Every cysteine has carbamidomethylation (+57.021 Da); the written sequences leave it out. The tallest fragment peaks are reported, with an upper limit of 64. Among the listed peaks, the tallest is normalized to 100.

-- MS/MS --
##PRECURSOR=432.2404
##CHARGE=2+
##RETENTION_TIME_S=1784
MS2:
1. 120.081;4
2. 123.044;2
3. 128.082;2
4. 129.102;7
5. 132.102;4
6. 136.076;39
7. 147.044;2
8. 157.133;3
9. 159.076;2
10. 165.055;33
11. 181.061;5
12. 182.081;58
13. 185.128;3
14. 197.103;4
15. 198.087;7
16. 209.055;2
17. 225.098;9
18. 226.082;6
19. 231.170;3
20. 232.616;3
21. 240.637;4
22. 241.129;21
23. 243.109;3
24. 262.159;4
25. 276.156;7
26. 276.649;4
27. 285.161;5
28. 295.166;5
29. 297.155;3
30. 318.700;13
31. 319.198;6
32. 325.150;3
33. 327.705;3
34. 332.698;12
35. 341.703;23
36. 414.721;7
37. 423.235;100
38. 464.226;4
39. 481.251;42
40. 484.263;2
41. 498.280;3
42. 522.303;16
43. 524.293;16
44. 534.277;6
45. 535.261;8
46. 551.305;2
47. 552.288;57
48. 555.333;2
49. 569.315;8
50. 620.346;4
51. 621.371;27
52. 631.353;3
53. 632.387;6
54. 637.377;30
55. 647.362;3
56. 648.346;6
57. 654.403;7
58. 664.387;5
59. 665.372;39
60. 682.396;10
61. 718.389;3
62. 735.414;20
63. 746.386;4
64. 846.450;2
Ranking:
* QNVRALY (very high, 99%)
Formula: C38H62N12O11
Error: +0.2 ppm
Intensity explained: 72%
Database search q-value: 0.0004
From protein: Large ribosomal subunit protein uL1 (RPL10A, P62906)
Species: Homo sapiens
Neutral mass: 862.466 Da
Peak annotations: 136.08 = imm(Y) | 157.13 = internal AL-CO | 182.08 = y_1 | 185.13 = internal AL | 225.10 = b_2-H2O | 226.08 = b_2-NH3 | 240.64 = b_4-H2O(2+) | 241.13 = b_4-NH3(2+) | 243.11 = b_2 | 276.16 = b_5-H2O(2+) | 276.65 = b_5-NH3(2+) | 285.16 = b_5(2+) | 295.17 = y_2 | 325.15 = b_3-NH3 | 332.70 = b_6-H2O(2+) | 341.70 = b_6(2+) | 423.24 = p-H2O(2+) | 481.25 = b_4-NH3 | 498.28 = b_4 | 522.30 = y_4 | 551.31 = b_5-H2O | 552.29 = b_5-NH3 | 569.32 = b_5 | 621.37 = y_5 | 654.40 = a_6 | 664.39 = b_6-H2O | 665.37 = b_6-NH3 | 682.40 = b_6 | 718.39 = y_6-NH3 | 735.41 = y_6

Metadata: Sample source (organism): Homo sapiens. Anti-HA immunoprecipitation from HEK 293T cells; S-trap digestion with chymotrypsin, reduction and alkylation, Oasis HLB cleanup; nanoAcquity nanoLC on Q Exactive Plus, DDA Top10; Proteome Discoverer search for arginine methylation. The sample: strain: HEK 293T; extract: chymotrypsin digest. The proteins were cleaved with chymotrypsin. The data were collected using HCD fragmentation.